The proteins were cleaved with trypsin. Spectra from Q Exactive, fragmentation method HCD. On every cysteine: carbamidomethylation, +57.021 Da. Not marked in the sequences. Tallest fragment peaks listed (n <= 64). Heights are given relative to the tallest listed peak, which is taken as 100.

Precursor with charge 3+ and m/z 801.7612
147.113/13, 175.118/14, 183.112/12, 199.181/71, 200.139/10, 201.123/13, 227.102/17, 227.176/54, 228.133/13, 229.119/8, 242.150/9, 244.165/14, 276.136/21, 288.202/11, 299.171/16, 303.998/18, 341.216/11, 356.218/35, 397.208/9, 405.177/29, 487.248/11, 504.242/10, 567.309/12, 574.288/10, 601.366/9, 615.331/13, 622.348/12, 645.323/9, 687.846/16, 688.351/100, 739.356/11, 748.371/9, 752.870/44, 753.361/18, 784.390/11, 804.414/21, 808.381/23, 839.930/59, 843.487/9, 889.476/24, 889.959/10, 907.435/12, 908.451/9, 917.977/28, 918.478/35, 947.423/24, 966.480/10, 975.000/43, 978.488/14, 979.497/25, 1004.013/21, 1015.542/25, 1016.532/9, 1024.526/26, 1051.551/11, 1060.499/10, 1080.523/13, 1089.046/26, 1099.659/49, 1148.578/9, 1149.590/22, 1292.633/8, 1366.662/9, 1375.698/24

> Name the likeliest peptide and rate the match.
LLEVNGVALQDAEHQQAVEALR
ID confidence: 99%

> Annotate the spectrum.
y1 175.118
y2 288.202
y9 1051.551
y12 1366.662
y14++ 804.414
y15++ 839.930
y16++ 889.476
y17++ 917.977
y18++ 975.000
y19++ 1024.526
y20++ 1089.046
b2 227.176
b3 356.218
y13-NH3++ 739.356
y18-NH3++ 966.480
y19-H2O++ 1015.542
y20-NH3++ 1080.523
a2 199.181
int(GVA) 228.133
int(QAV) 299.171
int(GVAL) 341.216
y17++ iso1 918.478
Apparently also in the isolation window: LLPEGLAVYASPENK/2 at m/z 800.93, with y1 147.113, y4 487.248, y6 645.323, y7 808.381, y9 978.488